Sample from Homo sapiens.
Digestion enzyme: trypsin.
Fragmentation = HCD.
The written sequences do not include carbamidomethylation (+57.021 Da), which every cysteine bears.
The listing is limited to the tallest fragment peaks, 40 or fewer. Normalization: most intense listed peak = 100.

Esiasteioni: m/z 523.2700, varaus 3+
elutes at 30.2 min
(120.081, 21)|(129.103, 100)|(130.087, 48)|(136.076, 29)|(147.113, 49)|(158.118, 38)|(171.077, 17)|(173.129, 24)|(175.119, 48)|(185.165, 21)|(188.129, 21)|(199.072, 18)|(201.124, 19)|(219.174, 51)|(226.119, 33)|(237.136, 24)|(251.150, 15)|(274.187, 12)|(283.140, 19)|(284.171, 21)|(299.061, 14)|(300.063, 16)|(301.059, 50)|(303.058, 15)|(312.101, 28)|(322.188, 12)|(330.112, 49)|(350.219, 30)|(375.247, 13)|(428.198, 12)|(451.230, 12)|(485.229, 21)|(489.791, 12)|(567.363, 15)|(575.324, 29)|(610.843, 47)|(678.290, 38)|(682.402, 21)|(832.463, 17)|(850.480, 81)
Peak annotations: 147.113 y1, 284.171 y2, 567.363 y5, 850.480 y8, 489.791 y9++, 575.324 y11++, 610.843 y12++, 129.103 y1-H2O, 130.087 y1-NH3, 199.072 b2-H2O, 330.112 b3-H2O, 350.219 VLH internal
Peptide: ESMAGNKPAN[+0.9840]AVLHK - almost certain
Monoisotopic mass: 1566.7824 Da
Protein match: Chromodomain-helicase-DNA-binding protein 4 (CHD4, Q14839)
Residues the ladder does not order: E1-M3, G5-N6, P8-N10, A11-L13